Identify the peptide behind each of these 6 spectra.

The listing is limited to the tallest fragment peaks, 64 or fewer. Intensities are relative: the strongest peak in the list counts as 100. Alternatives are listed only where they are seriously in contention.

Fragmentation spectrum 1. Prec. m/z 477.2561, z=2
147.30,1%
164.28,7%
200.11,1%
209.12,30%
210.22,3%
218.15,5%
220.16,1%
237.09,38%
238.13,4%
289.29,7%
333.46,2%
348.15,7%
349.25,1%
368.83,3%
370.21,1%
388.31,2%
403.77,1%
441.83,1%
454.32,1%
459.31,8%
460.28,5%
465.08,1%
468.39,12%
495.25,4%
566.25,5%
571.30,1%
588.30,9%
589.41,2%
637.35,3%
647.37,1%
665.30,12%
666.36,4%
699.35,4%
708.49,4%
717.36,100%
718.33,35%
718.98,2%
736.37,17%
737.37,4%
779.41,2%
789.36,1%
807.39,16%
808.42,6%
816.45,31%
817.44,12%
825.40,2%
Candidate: HVEEAVAAK [secure, 99%]
Assigned peaks: {"y7": 717.36, "b2": 237.09, "y7+i": 718.33, "y8": 816.45, "a2": 209.12, "b7": 736.37, "b8": 807.39, "b6": 665.30, "y8+i": 817.44, "precursor-18^2": 468.39, "y6": 588.30, "y5": 459.31, "b3-18": 348.15, "y3": 289.29, "b8+i": 808.42, "y2": 218.15, "b5": 566.25, "y7-18": 699.35, "b7+i": 737.37, "b4": 495.25, "b6+i": 666.36, "a6": 637.35, "y6+i": 589.41, "y4": 388.31, "a8": 779.41, "b8-18": 789.36}

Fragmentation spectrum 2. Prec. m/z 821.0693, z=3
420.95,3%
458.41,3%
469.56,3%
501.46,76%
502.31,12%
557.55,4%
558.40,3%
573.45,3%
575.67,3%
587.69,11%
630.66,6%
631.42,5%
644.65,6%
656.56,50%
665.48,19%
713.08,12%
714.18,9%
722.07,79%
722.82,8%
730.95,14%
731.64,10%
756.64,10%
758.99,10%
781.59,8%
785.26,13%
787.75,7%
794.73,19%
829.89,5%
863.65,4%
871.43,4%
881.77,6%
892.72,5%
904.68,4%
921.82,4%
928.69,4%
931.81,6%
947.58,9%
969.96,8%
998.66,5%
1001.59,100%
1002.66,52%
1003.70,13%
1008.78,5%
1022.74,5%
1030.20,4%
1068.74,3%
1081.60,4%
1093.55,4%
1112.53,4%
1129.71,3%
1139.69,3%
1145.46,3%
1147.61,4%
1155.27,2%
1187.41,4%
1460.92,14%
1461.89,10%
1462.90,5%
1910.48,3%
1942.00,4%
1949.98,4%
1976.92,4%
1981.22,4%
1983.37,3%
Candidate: AVM(ox)VSGKEEPESSLPPSM(ox)DGLLR [probable, 90%]
Assigned peaks: {"y9": 1001.59, "b14-18^2": 722.07, "y9^2": 501.46, "b13-18^2": 665.48, "b14": 1460.92, "b14^2": 730.95, "b11^2": 587.69, "b14+i": 1461.89, "b9": 947.58, "y8": 904.68, "b17^2": 871.43, "y5": 573.45, "y4": 458.41}

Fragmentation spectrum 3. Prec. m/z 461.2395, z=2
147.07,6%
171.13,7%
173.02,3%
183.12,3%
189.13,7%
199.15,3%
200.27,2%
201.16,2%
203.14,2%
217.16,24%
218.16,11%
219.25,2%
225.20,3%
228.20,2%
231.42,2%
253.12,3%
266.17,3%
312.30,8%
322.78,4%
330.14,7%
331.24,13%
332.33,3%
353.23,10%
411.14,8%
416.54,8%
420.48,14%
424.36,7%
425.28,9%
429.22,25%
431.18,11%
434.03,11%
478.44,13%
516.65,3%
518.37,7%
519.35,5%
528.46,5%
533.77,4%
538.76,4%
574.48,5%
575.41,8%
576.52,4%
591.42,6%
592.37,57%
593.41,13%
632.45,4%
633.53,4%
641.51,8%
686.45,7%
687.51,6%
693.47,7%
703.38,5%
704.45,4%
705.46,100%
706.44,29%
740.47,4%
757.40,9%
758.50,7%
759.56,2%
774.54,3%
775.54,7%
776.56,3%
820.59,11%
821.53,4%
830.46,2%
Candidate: TDLNM(ox)LAK [secure, 99%]
Assigned peaks: {"y6": 705.46, "y5": 592.37, "y6+i": 706.44, "b2": 217.16, "y3": 331.24, "y5+i": 593.41, "y4": 478.44, "y2": 218.16, "y7": 820.59, "y6^2": 353.23, "b7-18": 757.40, "b3-18": 312.30, "y5-17": 575.41, "b7": 775.54, "b3": 330.14, "a2": 189.13, "b6-18": 686.45, "b5": 591.42, "y1": 147.07, "y7+i": 821.53, "b2-18": 199.15, "b7+i": 776.56}

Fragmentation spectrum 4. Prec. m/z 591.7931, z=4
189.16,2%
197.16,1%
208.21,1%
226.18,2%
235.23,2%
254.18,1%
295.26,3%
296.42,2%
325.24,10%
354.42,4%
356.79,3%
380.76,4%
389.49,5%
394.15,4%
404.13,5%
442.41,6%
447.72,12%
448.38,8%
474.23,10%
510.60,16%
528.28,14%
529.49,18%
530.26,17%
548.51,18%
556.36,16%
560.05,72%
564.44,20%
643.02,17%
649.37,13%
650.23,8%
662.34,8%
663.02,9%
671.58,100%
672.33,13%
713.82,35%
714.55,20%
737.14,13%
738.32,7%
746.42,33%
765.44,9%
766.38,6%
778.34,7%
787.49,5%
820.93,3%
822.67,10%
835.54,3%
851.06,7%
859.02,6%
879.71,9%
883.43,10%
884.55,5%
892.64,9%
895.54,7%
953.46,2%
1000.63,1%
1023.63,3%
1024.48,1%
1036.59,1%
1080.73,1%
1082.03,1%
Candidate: KPPGGGLGGGGGMGSEGKPHPGSNFK [secure, 99%]
Assigned peaks: {"y13^2": 671.58, "y24^3": 713.82, "y25^3": 746.42, "y12^2": 643.02, "y14^2": 737.14, "y6": 649.37, "y6^2": 325.24, "y17^2": 822.67, "y8": 883.43, "y15^2": 765.44, "b12": 892.64, "y19^2": 879.71, "y18^2": 851.06, "b10": 778.34, "y8+i": 884.55, "b11": 835.54, "b13": 1023.63, "a3": 295.26, "b2": 226.18, "b13+i": 1024.48}

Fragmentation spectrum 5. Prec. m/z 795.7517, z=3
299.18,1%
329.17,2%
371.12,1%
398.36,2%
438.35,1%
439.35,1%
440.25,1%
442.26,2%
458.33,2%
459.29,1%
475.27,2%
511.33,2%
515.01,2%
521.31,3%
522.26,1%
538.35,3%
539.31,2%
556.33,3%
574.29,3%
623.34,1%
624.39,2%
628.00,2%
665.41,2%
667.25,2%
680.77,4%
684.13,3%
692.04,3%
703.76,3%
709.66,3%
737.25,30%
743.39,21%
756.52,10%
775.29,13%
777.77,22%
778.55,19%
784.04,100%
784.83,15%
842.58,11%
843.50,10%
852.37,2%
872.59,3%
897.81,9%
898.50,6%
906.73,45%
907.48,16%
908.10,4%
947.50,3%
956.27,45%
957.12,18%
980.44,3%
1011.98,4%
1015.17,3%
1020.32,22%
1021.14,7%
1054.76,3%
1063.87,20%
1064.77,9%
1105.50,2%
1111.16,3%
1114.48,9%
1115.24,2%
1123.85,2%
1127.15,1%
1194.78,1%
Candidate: GTTSQVQTAEQLIQEFIINHK [secure, 99%]
Assigned peaks: {"y15^2": 906.73, "y16^2": 956.27, "y19-18^3": 737.25, "y17^2": 1020.32, "b14^2 or y19^3": 743.39, "y18^2": 1063.87, "y14^2": 842.58, "y12^2": 756.52, "y19^2 or b11-17": 1114.48, "y15-18^2 or y15-17^2": 897.81, "y18^3": 709.66, "y18-18^2": 1054.76, "y11^2": 692.04, "b16-18^2": 872.59, "b20-18^2": 1111.16, "b6": 574.29}

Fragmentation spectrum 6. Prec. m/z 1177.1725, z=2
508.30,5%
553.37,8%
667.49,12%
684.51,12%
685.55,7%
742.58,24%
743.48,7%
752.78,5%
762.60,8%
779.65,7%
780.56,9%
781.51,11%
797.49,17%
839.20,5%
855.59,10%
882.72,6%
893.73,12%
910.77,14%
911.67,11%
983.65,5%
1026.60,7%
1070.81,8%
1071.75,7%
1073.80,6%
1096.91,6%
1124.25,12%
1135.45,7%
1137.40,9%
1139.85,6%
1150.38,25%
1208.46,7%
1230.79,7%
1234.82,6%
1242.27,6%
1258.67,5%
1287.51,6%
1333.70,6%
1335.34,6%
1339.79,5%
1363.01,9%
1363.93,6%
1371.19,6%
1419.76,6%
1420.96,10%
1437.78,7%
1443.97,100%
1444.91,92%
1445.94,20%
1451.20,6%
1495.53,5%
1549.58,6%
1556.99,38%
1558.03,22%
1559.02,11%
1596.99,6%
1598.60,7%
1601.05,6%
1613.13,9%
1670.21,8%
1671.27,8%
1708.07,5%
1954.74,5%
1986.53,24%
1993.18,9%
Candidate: EITNLLILPIYSQLPADLQAK [probable, 90%]
Assigned peaks: {"y13": 1443.97, "y13+i": 1444.91, "y14": 1556.99, "y7": 742.58, "y14+i": 1558.03, "b7": 797.49, "b8": 910.77, "b6-17": 667.49, "b6": 684.51, "b8-17": 893.73, "y8": 855.59, "b7-17": 780.56, "y18-17": 1993.18, "y15": 1670.21, "y15+i": 1671.27, "y10": 1070.81, "b5-18": 553.37, "y7+i": 743.48, "b7-18": 779.65, "b6+i": 685.55, "a8": 882.72, "y9": 983.65}

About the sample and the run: The sample derives from Arabidopsis thaliana. The peptides come from proteins digested with trypsin. Instrument for these spectra: LTQ Orbitrap Velos. MS2 resolution: low (0.5 m/z tolerance).